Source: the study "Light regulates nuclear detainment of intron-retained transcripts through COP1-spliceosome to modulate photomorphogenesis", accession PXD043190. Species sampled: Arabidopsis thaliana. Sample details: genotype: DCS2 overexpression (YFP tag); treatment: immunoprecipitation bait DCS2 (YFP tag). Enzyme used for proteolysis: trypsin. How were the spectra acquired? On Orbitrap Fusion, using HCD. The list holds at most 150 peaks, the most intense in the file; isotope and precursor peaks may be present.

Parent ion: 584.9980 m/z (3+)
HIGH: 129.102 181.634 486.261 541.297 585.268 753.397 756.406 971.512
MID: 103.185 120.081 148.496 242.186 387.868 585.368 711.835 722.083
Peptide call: KLPSDKIPGWLGQWK
Reliability: 60%
Other contenders: -
Precursor neutral mass: 1751.972 Da
Fragment assignments: 971.512 [y8] | 129.102 [y1-H2O] | 541.297 [b5] | 486.261 [y8++] | 756.406 [y13++] | 242.186 [b2]